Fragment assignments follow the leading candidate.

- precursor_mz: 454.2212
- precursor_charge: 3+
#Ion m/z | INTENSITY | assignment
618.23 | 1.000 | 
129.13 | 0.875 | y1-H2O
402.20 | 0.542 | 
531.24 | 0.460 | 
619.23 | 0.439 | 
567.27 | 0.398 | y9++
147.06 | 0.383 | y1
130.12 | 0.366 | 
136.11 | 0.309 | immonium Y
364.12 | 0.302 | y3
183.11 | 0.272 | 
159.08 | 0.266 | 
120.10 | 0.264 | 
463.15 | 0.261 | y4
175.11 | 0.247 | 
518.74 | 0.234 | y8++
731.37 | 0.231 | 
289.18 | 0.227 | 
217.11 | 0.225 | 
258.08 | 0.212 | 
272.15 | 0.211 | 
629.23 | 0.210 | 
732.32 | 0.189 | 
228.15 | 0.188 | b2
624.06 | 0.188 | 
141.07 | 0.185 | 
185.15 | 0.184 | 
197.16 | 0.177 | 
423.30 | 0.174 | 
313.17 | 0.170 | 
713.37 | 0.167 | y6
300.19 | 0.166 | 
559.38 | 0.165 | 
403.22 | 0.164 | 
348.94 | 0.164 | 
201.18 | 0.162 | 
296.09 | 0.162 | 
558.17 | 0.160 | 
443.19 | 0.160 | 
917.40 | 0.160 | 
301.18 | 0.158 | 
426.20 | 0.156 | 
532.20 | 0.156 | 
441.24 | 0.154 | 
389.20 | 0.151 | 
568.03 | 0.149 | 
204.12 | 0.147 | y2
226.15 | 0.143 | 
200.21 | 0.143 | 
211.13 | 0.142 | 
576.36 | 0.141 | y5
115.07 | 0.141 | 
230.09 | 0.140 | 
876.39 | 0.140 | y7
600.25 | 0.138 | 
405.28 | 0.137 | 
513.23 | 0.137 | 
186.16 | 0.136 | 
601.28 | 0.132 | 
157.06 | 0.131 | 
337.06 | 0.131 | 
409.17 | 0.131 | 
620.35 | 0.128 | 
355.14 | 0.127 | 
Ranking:
1. INPC[Carbamidomethyl]YHIVC[Carbamidomethyl]GK 99%
Calculated mass: 1359.6428 Da | Matched intensity: 25% | Observed mass: 1359.642 Da | Residues the ladder does not order: I1-N2

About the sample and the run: Sample species: Plasmodium berghei anka. Conditions of this sample: strain: ANKA. Low-resolution MS/MS; allow 0.5 m/z on fragment masses.